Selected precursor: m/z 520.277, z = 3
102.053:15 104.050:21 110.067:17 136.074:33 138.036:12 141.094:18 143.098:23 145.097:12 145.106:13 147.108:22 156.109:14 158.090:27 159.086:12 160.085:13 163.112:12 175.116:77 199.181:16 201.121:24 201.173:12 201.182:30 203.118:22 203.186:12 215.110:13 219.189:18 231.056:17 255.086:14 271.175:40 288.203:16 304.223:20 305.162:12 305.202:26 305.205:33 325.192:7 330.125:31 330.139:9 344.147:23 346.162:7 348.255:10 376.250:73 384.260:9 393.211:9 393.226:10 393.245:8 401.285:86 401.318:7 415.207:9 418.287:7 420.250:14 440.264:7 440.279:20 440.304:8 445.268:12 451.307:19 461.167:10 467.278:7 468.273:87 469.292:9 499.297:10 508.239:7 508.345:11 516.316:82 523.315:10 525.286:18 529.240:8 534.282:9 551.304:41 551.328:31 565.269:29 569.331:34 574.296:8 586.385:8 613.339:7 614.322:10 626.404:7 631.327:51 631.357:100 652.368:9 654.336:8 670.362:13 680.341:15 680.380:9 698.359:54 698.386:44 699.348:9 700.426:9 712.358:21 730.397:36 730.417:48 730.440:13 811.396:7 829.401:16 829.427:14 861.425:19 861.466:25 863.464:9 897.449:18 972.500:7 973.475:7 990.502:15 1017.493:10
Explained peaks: 175.116 y1+ +R | 288.203 y2+ +I | 401.285 y3+ +I | 516.316 y4+ +D | 730.417 y6+ +VD | 861.466 y7+ +M | 990.502 y8+ +E | 468.273 b1+ +(itraq8)-Y | 569.331 b2+ +T | 698.359 b3+ +E | 829.401 b4+ +M | 158.090 y1-NH3+ | 271.175 y2-NH3+ | 384.260 y3-NH3+ | 499.297 y4-NH3+ | 613.339 y5-H2O+ | 614.322 y5-NH3+ | 972.500 y8-H2O+ | 973.475 y8-NH3+ | 551.304 b2-H2O+ | 811.396 b4-H2O+ | 440.279 a1+ | 670.362 a3+ | 344.147 internal DDI | 461.167 internal MVDD | 104.050 M immonium | 136.074 Y immonium
Rank 1: (itraq8)-YTEMVDDIIR
Certainty: firm, 99%
Modifications: an iTRAQ 8-plex tag on the N-terminus
Calculated monoisotopic mass: 1557.8015 Da
Bonds covered: 8 of 9
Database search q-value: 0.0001
Order taken from the database: V5-D6

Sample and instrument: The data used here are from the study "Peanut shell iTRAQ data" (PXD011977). Organism: Arachis hypogaea. Recorded for this sample: run type: fraction series; material: shell; extract: high-pH reversed-phase peptide fraction; itraq channels: mixed treatment conditions. The digest was prepared with trypsin. These spectra were measured on TripleTOF 5600.